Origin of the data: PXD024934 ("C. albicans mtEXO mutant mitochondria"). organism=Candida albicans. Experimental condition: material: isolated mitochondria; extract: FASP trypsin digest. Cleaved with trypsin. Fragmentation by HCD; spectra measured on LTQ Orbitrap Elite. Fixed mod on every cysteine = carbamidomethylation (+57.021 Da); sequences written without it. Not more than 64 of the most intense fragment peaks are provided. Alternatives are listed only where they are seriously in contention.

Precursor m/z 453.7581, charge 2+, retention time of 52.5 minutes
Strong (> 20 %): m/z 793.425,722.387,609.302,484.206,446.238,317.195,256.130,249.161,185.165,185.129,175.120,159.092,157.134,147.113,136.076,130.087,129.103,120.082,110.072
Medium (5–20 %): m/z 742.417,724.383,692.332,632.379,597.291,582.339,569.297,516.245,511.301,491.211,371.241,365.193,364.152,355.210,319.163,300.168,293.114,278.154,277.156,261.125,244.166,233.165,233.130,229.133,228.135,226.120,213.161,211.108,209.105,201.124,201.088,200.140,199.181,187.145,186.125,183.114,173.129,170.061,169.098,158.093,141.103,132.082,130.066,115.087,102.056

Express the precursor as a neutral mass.
905.502 Da, which is the difference m/z − 1.00728 multiplied by 2.

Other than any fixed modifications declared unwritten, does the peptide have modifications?
Modifications to report: none.

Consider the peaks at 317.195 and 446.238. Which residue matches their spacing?
Here the gap is 129.043, a match for glutamate (E) with its residue mass of 129.043.

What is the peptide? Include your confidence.
LALYEAAR
Certainty: 0.99

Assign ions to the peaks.
175.120 y1 | 317.195 y3 | 446.238 y4 | 609.302 y5 | 722.387 y6 | 793.425 y7 | 185.129 b2 | 158.093 y1-NH3 | 229.133 y2-NH3 | 300.168 y3-NH3 | 157.134 a2 | 364.152 int(YEA) | 102.056 Imm-E | 136.076 Imm-Y